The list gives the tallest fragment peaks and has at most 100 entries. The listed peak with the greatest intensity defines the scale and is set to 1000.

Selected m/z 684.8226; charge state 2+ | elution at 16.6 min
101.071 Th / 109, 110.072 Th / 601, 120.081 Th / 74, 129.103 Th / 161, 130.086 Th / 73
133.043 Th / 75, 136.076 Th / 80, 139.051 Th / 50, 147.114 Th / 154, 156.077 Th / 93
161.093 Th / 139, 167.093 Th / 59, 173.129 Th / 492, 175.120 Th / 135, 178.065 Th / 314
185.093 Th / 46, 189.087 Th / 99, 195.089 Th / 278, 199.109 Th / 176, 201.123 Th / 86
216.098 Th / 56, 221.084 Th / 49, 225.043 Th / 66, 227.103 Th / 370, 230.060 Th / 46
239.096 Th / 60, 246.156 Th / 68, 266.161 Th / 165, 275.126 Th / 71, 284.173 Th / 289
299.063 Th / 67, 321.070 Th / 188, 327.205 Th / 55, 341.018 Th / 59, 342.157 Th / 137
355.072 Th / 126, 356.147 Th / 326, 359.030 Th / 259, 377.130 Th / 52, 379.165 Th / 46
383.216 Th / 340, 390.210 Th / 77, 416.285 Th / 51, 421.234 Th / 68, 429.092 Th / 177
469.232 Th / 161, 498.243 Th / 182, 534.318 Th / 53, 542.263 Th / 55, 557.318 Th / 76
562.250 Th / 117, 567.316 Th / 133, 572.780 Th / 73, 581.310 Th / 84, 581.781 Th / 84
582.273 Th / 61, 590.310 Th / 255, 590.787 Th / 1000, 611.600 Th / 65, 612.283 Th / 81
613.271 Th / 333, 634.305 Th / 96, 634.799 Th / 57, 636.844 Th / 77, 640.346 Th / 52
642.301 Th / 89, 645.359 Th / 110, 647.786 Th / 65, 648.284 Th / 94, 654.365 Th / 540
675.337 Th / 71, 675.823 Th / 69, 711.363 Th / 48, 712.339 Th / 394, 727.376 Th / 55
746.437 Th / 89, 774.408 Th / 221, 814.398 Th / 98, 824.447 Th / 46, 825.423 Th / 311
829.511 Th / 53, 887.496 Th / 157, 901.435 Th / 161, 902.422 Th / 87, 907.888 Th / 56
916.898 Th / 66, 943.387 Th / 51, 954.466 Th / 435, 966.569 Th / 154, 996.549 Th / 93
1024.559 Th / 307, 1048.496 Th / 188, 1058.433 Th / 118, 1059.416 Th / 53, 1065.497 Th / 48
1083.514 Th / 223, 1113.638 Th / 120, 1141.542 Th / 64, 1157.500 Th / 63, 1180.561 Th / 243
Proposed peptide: TSPEELVN(deam)DHAR
Confidence: very high
Alternative assignments: nothing close
Modifications: deamidation on N8 | Chemical formula: C56H89N17O23 | Theoretical neutral mass: 1367.6317 Da | Share of listed intensity explained: 38% | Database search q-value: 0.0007 | Measured neutral mass: 1367.631 Da | Order not shown by the fragments: none
Peak labels: 110.072 [imm(H)] | 161.093 [a2] | 175.120 [y1] | 189.087 [b2] | 246.156 [y2] | 356.147 [internal-PEE] | 383.216 [y3] | 469.232 [internal-PEEL] | 498.243 [y4] | 542.263 [y9²⁺] | 562.250 [b10²⁺] | 581.781 [y10-H2O²⁺] | 582.273 [y10-NH3²⁺] | 590.787 [y10²⁺] | 613.271 [y5] | 634.305 [y11²⁺] | 675.823 [prec-H2O²⁺] | 712.339 [y6] | 825.423 [y7] | 954.466 [y8] | 1065.497 [y9-H2O] | 1083.514 [y9] | 1180.561 [y10]

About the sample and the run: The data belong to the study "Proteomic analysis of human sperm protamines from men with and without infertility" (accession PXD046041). The material is from Homo sapiens. Protease: trypsin. The experiment used Orbitrap Fusion Lumos as its mass spectrometer.